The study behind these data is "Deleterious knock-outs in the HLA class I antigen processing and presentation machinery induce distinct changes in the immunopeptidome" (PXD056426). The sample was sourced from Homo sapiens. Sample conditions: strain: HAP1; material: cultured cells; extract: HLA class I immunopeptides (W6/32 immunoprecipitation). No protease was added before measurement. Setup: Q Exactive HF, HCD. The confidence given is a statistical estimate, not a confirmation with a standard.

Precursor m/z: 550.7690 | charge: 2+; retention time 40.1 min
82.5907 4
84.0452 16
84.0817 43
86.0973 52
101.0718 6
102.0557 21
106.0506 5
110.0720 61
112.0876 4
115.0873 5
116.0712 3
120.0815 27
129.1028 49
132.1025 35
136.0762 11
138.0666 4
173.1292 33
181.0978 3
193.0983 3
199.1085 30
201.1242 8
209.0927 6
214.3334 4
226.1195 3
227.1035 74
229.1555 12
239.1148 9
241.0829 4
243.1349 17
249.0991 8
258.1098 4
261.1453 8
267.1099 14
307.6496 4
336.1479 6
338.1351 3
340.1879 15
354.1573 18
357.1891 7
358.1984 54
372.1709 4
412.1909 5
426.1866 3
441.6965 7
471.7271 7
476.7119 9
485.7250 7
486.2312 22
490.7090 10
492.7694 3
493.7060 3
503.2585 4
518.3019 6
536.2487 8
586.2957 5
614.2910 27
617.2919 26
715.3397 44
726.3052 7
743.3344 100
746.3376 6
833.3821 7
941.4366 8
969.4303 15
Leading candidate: REAEQEPEL
Probability: 0.99
Mods: none; Elemental formula: C45H73N13O19; Precursor error: +8.1 ppm; Matched intensity: 45%; Backbone bonds with an ion: 6 of 8; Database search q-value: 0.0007; Protein: Intraflagellar transport protein 140 homolog (IFT140, Q96RY7); Position in protein: 837-845; Taxon: Homo sapiens; Residues whose order the peaks leave open: R1-A3
Peak identities: 743.3344 -> b6 | 358.1984 -> y3 | 86.0973 -> immonium L/I | 715.3397 -> a6 | 132.1025 -> y1 | 614.2910 -> b5 | 486.2312 -> b4 | 102.0557 -> immonium E | 243.1349 -> y2-H2O | 84.0452 -> immonium E-H2O | 340.1879 -> y3-H2O | 969.4303 -> b8 | 261.1453 -> y2 | 941.4366 -> a8 | 726.3052 -> b6-NH3 | 357.1891 -> b3 | 101.0718 -> immonium Q | 586.2957 -> a5 | 112.0876 -> immonium R-NH3 | 372.1709 -> b6^2 | 307.6496 -> b5^2